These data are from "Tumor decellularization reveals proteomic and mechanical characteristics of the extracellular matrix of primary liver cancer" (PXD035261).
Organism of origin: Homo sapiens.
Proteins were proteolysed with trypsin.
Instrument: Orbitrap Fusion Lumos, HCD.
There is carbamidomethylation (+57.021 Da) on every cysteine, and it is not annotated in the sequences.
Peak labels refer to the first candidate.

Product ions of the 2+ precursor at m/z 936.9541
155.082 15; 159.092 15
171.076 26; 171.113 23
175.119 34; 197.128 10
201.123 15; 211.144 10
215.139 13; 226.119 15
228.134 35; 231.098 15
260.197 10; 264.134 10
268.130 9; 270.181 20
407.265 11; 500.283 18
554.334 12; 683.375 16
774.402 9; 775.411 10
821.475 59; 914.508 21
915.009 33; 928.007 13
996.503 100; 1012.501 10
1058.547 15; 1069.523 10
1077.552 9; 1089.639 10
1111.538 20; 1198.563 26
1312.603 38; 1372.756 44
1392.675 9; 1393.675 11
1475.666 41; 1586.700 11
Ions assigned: 171.113 b2, 260.197 y2, 270.181 b3, 407.265 y3, 554.334 y4, 683.375 y5, 996.503 y8, 1111.538 y9, 1198.563 y10, 1312.603 y11, 1475.666 y12, 1586.700 y13-NH3
Putative peptide: GLVQYNSDPTDEFFLK
How sure: 0.99
Mods: none; Molecular formula: C86H125N19O28; Mass error: -0.3 ppm; Backbone bonds with an ion: 11 of 15; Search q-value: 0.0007; Termini: one end was not made by the enzyme; Order not shown by the fragments: G1-L2, P9-D11, L15-K16